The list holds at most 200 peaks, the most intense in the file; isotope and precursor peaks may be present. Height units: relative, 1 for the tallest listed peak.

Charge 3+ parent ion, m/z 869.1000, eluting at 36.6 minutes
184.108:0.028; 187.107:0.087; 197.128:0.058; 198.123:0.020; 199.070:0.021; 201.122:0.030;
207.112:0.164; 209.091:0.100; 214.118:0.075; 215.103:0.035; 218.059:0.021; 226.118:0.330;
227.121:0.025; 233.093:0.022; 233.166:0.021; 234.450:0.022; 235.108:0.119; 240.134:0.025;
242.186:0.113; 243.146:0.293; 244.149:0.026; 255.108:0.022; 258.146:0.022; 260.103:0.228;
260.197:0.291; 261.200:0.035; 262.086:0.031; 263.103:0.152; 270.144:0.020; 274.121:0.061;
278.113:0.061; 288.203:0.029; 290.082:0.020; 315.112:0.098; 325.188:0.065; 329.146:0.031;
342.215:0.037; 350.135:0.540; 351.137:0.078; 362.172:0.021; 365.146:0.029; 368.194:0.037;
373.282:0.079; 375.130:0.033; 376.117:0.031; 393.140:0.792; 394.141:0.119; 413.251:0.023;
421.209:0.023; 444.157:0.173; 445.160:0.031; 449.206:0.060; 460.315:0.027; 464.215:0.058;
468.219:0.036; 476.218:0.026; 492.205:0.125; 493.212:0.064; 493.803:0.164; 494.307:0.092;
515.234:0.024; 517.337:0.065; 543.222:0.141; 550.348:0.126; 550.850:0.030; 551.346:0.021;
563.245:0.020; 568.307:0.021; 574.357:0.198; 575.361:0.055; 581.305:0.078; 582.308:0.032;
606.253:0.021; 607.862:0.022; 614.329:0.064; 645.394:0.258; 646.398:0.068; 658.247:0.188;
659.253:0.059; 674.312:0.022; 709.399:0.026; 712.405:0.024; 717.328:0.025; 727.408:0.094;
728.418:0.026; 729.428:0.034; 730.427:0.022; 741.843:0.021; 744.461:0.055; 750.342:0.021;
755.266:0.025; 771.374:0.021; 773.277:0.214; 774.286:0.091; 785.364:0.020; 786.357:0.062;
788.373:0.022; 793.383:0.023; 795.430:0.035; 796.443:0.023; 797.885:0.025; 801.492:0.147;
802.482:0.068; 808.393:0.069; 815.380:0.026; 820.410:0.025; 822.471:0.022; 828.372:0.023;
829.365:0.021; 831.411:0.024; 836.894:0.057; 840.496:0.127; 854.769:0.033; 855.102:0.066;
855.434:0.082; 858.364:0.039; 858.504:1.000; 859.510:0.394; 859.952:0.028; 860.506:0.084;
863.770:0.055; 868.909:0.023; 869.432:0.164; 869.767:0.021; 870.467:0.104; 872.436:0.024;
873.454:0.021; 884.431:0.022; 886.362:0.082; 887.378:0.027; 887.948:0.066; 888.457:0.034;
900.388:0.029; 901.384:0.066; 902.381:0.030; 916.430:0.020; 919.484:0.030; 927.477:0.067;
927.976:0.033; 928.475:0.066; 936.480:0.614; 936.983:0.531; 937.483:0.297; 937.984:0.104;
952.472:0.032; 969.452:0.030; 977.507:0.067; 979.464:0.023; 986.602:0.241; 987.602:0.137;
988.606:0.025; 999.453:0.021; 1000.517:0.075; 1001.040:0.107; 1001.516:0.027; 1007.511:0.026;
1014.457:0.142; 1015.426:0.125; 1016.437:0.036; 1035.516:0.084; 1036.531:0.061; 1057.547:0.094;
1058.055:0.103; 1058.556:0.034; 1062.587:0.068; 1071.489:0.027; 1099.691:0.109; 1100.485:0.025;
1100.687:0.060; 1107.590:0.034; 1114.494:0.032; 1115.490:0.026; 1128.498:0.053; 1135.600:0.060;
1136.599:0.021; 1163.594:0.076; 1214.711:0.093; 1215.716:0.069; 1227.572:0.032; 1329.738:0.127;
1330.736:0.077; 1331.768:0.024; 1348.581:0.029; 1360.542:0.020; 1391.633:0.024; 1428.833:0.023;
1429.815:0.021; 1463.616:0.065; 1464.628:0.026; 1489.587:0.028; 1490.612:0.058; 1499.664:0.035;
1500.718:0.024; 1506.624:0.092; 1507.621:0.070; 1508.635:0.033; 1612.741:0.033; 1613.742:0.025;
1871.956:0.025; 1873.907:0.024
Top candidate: [Carbamyl]-SFDVNKPGC[Carbamidomethyl]EVDDLKGGVAGGSILK - almost certain
Modified residues: carbamylation on the N-terminus and carbamidomethylation on C9 | Molecular formula: C111H181N31O39S | Monoisotopic mass: 2604.2854 Da | Cleavages seen: 19 of 24 | Neutral mass: 2604.278 Da | Stretches of unproven order: S1-F2, G8-V11, L24-K25
Matched peaks:
y2	260.197
y3	373.282
y4	460.315
y5	517.337
y6	574.357
y7	645.394
y8	744.461
y9	801.492
y10	858.504
y11	986.602
y11++	493.803
y12	1099.691
y12++	550.348
y13	1214.711
y13++	607.862
y14	1329.738
y18++	887.948
y19	1871.956
y19++	936.480
y20++	1000.517
y21++	1057.547
b2	278.113
b3	393.140
b4	492.205
b5	606.253
b7	831.411
b13	1506.624
y2-H2O	242.186
y10-H2O	840.496
y19-H2O++	927.477
b2-H2O	260.103
b3-H2O	375.130
b6-NH3	717.328
b13-NH3	1489.587
a3	365.146
a4	464.215
int(DV-CO)	187.107
int(SI)	201.122
int(VN)	214.118
int(DV)	215.103
int(GC[Carbamidomethyl])	218.059
int(FD-CO)	235.108
int(GSI-H2O)	240.134
int(NK)	243.146
int(GSI)	258.146
int(C[Carbamidomethyl]E-CO)	262.086
int(FD)	263.103
int(C[Carbamidomethyl]E)	290.082
int(PGC[Carbamidomethyl])	315.112
int(DVN)	329.146
int(VNK)	342.215
int(FDV)	362.172
int(PGC[Carbamidomethyl]E)	444.157
int(PGC[Carbamidomethyl]EV)	543.222
int(PGC[Carbamidomethyl]EVD)	658.247
int(NK) 13C	244.149
y2 13C	261.200
b3 13C	394.141
int(PGC[Carbamidomethyl]E) 13C	445.160
b4 13C	493.212
y11++ 13C	494.307
y12++ 13C	550.850
y12++ 13C2	551.346
y6 13C	575.361
y7 13C	646.398
int(PGC[Carbamidomethyl]EVD) 13C	659.253
y10 13C	859.510
y10 13C2	860.506
y18++ 13C	888.457
y19-H2O++ 13C	927.976
y19-H2O++ 13C2	928.475
y19++ 13C	936.983
y19++ 13C2	937.483
y19++ 13C3	937.984
y11 13C	987.602
y11 13C2	988.606
y21++ 13C	1058.055
y21++ 13C2	1058.556
y12 13C	1100.687
y13 13C	1215.716
y14 13C	1330.736
b13 13C	1507.621
b13 13C2	1508.635

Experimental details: The origin of the sample is Homo sapiens. The sample: material: lung tissue; clinical group: lung squamous cell carcinoma tumor; method: label-free LC-MS/MS, Q Exactive, basic reversed-phase fractionation; fraction: bRPLC fraction 06. Digestion enzyme: trypsin. Frag. method: HCD.